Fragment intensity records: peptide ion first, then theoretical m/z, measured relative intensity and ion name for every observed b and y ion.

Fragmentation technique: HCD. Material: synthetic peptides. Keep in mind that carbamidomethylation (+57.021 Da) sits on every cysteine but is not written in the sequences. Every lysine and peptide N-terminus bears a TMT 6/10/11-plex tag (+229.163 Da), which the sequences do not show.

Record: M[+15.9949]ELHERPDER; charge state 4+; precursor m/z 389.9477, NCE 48
175.119: 490 [y1]; 258.624: 50 [y4++]; 304.162: 999 [y2]; 313.486: 60 [y7+++]; 336.675: 50 [y5++];
351.181: 10 [y8+++]; 377.206: 120 [b1]; 401.196: 70 [y6++]; 419.188: 70 [y3]; 469.726: 30 [y7++];
506.248: 40 [b2]; 516.241: 150 [y4]

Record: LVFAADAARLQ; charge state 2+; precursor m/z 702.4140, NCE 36
147.076: 420 [y1]; 260.160: 150 [y2]; 343.254: 999 [b1]; 416.262: 40 [y3]; 442.323: 599 [b2];
558.336: 839 [y5]; 572.837: 140 [b9++]; 589.391: 250 [b3]; 629.379: 40 [b10++]; 660.428: 170 [b4];
731.465: 90 [b5]; 744.400: 100 [y7]; 815.437: 110 [y8]; 846.492: 340 [b6]; 917.529: 60 [b7];
962.505: 190 [y9]; 988.567: 70 [b8]; 1061.574: 120 [y10]

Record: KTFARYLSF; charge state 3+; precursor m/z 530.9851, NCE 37
166.086: 999 [y1]; 253.118: 730 [y2]; 294.218: 346 [b1++]; 344.742: 346 [b2++]; 418.276: 615 [b3++];
453.794: 461 [b4++]; 613.377: 154 [b6++]; 669.919: 154 [b7++]; 713.435: 192 [b8++]; 756.404: 307 [y6];
903.472: 384 [y7]; 1004.520: 577 [y8]

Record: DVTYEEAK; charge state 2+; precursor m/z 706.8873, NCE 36
345.197: 999 [b1]; 376.276: 539 [y1]; 444.266: 450 [b2]; 447.313: 589 [y2]; 545.313: 470 [b3];
576.355: 390 [y3]; 705.398: 390 [y4]; 708.377: 250 [b4]; 837.419: 490 [b5]; 868.461: 470 [y5];
966.462: 599 [b6]; 969.509: 609 [y6]; 1037.499: 250 [b7]; 1068.578: 450 [y7]

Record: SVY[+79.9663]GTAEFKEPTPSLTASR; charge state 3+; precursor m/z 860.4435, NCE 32
175.119: 280 [y1]; 262.151: 60 [y2]; 317.202: 240 [b1]; 333.188: 30 [y3]; 416.271: 120 [b2];
434.236: 70 [y4]; 547.320: 30 [y5]; 634.352: 50 [y6]; 659.300: 70 [b3]; 708.406: 180 [y11++];
731.405: 310 [y7]; 761.391: 350 [b9++]; 781.941: 529 [y12++]; 825.913: 999 [b10++]; 832.452: 70 [y8];
874.439: 40 [b11++]; 881.980: 90 [y14++]; 888.407: 70 [b6]; 924.963: 150 [b12++]; 929.505: 739 [y9];
932.504: 50 [y15++]; 961.015: 110 [y16++]; 1017.449: 160 [b7]; 1058.548: 230 [y10]; 1082.530: 100 [y17++];
1132.064: 110 [y18++]; 1203.106: 230 [b18++]

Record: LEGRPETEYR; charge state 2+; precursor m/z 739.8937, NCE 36
175.119: 500 [y1]; 338.182: 999 [y2]; 343.254: 90 [b1]; 456.261: 80 [b6++]; 467.225: 50 [y3];
472.297: 220 [b2]; 504.249: 160 [y8++]; 568.273: 180 [y4]; 571.306: 70 [b8++]; 652.838: 80 [b9++];
685.419: 110 [b4]; 794.368: 250 [y6]; 911.515: 110 [b6]; 1007.490: 80 [y8]; 1136.533: 40 [y9];
1141.605: 400 [b8]

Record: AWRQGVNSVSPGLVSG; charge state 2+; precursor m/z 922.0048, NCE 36
163.071: 60 [y2]; 262.140: 30 [y3]; 301.207: 60 [b1]; 487.287: 30 [b2]; 529.298: 160 [y6];
564.809: 200 [b8++]; 614.343: 220 [b9++]; 616.330: 40 [y7]; 643.388: 60 [b3]; 657.859: 460 [b10++];
706.386: 40 [b11++]; 734.897: 999 [b12++]; 771.446: 20 [b4]; 791.439: 559 [b13++]; 828.468: 20 [b5];
840.973: 200 [b14++]; 884.489: 50 [b15++]; 927.536: 50 [b6]; 1041.579: 50 [b7]; 1128.611: 80 [b8];
1227.680: 130 [b9]; 1314.712: 290 [b10]; 1356.723: 10 [y14]; 1468.786: 70 [b12]; 1542.802: 20 [y15];
1581.870: 40 [b13]

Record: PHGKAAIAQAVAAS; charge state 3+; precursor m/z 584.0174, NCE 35
106.050: 50 [y1]; 177.087: 100 [y2]; 248.124: 20 [y3]; 439.784: 20 [b4++]; 464.282: 20 [b2];
475.303: 40 [b5++]; 510.821: 180 [b6++]; 567.363: 230 [b7++]; 602.882: 400 [b8++]; 666.911: 719 [b9++];
702.430: 999 [b10++]; 751.964: 180 [b11++]; 787.483: 60 [b12++]

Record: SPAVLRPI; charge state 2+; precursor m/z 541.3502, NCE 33
229.155: 390 [y2]; 317.202: 470 [b1]; 383.253: 30 [y7++]; 385.256: 20 [y3]; 427.276: 999 [b6++];
475.803: 40 [b7++]; 498.340: 20 [y4]; 584.361: 280 [b4]; 597.408: 20 [y5]; 668.445: 20 [y6];
697.445: 110 [b5]; 765.498: 350 [y7]; 853.546: 50 [b6]

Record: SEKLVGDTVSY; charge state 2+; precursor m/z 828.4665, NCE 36
182.081: 40 [y1]; 269.113: 50 [y2]; 317.202: 30 [b1]; 446.245: 50 [b2]; 508.331: 120 [b5++];
536.842: 40 [b6++]; 594.355: 999 [b7++]; 644.879: 350 [b8++]; 694.414: 110 [b9++]; 737.930: 60 [b10++];
803.503: 50 [b3]; 916.587: 50 [b4]; 1015.655: 30 [b5]; 1072.677: 10 [b6]; 1187.704: 70 [b7];
1288.751: 20 [b8]

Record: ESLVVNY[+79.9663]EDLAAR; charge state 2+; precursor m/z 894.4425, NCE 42
175.119: 689 [y1]; 246.156: 180 [y2]; 317.193: 200 [y3]; 359.213: 440 [b1]; 430.277: 999 [y4];
446.245: 599 [b2]; 545.304: 150 [y5]; 559.329: 799 [b3]; 658.397: 719 [b4]; 757.466: 310 [b5];
871.509: 170 [b6]; 1031.419: 50 [y8]; 1130.488: 110 [y9]; 1229.556: 70 [y10]; 1429.672: 40 [y12];
1613.766: 40 [b12]

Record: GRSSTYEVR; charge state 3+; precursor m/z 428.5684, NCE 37
175.119: 999 [y1]; 222.150: 170 [b2++]; 265.666: 50 [b3++]; 274.187: 869 [y2]; 287.192: 100 [b1];
359.706: 150 [b5++]; 403.230: 240 [y3]; 441.238: 200 [b6++]; 505.759: 370 [b7++]; 555.293: 40 [b8++];
566.293: 350 [y4]; 667.341: 220 [y5]; 718.405: 70 [b5]; 754.373: 130 [y6]; 841.405: 180 [y7]

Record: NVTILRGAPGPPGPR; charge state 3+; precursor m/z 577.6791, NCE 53
175.119: 320 [y1]; 213.627: 20 [y4++]; 262.153: 30 [y5++]; 272.172: 90 [y2]; 329.193: 70 [y3];
344.213: 999 [b1]; 426.246: 220 [y4]; 443.282: 649 [b2]; 463.803: 90 [b6++]; 492.314: 80 [b7++];
523.299: 130 [y5]; 527.832: 60 [b8++]; 544.329: 809 [b3]; 576.359: 50 [b9++]; 580.320: 150 [y6];
604.869: 30 [b10++]; 657.413: 320 [b4]; 677.373: 190 [y7]; 748.410: 20 [y8]; 770.497: 130 [b5];
805.432: 120 [y9]